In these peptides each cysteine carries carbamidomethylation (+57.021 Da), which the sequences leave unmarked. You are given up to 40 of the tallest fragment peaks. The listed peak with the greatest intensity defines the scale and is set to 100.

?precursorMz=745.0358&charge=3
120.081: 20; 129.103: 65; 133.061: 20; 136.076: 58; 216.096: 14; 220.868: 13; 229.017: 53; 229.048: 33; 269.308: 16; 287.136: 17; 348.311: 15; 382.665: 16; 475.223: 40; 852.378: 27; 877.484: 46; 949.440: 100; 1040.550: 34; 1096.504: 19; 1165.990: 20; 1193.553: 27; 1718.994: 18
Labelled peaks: 852.38 y7; 949.44 y8; 475.22 y8++; 1096.50 y9; 1193.55 y10; 877.48 b8; 1040.55 b9; 287.14 y2-NH3; 216.10 internal TN; 120.08 imm F; 136.08 imm Y
Proposed peptide: KAVTVYTNYPFPGETFNRE
Confidence: very likely, 90%
Competing matches: nothing close
Chemical formula: C103H149N25O31
Matched intensity: 60%
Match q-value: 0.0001
Protein match: Glycogen debranching enzyme (AGL, P35573)
Protein positions: 42-60
Organism: Homo sapiens
Residues the ladder does not order: K1-N8, G13-E19

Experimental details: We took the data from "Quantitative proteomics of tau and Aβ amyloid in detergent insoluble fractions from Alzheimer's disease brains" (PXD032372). Sample from Homo sapiens. The protease here was Lys-N. MS/MS on Orbitrap Eclipse, fragmentation by HCD.